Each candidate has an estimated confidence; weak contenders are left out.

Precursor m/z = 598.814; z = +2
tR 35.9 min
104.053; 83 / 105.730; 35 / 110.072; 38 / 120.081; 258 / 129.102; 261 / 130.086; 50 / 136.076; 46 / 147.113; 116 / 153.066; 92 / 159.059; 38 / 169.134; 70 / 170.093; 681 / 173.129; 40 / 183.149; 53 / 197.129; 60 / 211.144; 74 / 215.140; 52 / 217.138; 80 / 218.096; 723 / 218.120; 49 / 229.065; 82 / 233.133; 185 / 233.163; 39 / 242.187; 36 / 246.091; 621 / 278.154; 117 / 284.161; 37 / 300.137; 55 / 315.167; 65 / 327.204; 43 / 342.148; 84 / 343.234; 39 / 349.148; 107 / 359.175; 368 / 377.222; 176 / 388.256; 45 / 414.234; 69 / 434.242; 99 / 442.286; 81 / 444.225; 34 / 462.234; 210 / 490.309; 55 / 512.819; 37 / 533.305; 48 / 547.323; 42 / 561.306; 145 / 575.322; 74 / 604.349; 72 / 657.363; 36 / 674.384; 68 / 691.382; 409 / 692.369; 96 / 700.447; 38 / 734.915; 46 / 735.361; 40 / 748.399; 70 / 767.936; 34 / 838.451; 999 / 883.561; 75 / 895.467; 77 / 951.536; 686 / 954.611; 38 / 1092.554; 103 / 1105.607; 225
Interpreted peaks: 104.053 [imm M] | 120.081 [imm F] | 129.102 [y1-H2O+] | 130.086 [y1-NH3+] | 147.113 [y1+] | 218.096 [a2+] | 229.065 [b2-NH3+] | 246.091 [b2+] | 278.154 [y2+] | 315.167 [int. SNI] | 327.204 [int. NIV] | 342.148 [b3-NH3+] | 359.175 [b3+] | 377.222 [y3+] | 414.234 [int. SNIV] | 462.234 [int. IFSN] | 490.309 [y4+] | 604.349 [y5+] | 691.382 [y6+] | 838.451 [y7+] | 951.536 [y8+]
Peptide call: NMIFSNIVMK
P(correct): 0.99
Lower-ranked matches: -
PTMs: none | From protein: Glycoside hydrolase family 28 (Celly_0434, F0R9E7) | Location: 288-297 | Residues whose order the peaks leave open: N1-M2

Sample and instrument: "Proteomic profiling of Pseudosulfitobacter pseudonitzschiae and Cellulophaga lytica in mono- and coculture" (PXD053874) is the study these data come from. The study covers Cellulophaga lytica and Pseudosulfitobacter pseudonitzschiae. Sample conditions: material: cells from agar colonies; medium: RMAR agar (1.2% agar). The protease used was trypsin. The instrument in this experiment was Orbitrap Exploris 480; ions were fragmented by HCD.